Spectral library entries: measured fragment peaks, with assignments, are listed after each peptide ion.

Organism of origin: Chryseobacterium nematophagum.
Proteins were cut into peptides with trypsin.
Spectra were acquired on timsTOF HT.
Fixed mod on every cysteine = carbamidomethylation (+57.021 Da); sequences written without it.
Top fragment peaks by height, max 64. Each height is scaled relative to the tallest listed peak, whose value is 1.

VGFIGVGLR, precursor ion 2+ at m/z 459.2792
229.11, 0.01
233.16, 0.01
252.15, 0.01
259.14, 0.01
259.15, 0.04
262.66, 0.01
280.16, 0.01
288.21, 0.01 <y2+>
304.16, 0.06 <b3+>
310.19, 0.02
328.20, 0.06 <y3-NH3+>
330.68, 0.01
345.22, 0.03
345.23, 0.07 <y3+>
358.17, 0.03
361.19, 0.01
375.20, 0.02 <int GFIG>
376.22, 0.01
377.23, 0.01
389.26, 0.02
403.22, 0.01
415.18, 0.01
417.26, 0.01
426.75, 0.01
427.27, 0.02
436.22, 0.01
443.26, 0.01
444.29, 0.15 <y4+>
446.27, 0.02
466.28, 0.02
484.29, 0.03 <y5-NH3+>
488.58, 0.01
501.31, 1.00 <y5+>
501.34, 0.01
534.31, 0.01
538.00, 0.02
542.77, 0.01
581.35, 0.02
597.36, 0.01
608.30, 0.03
614.36, 0.02
614.40, 0.50 <y6+>
619.36, 0.02
621.30, 0.01
647.36, 0.02
668.37, 0.02
668.39, 0.06
674.33, 0.02
678.32, 0.03
687.36, 0.01
705.37, 0.01
707.37, 0.02
722.39, 0.02
745.43, 0.01
755.44, 0.01
756.42, 0.01
761.46, 0.23 <y7+>
784.46, 0.01
818.49, 0.72 <y8+>
819.42, 0.02
819.51, 0.05
820.48, 0.03
879.47, 0.02
916.48, 0.05
Certainty: probable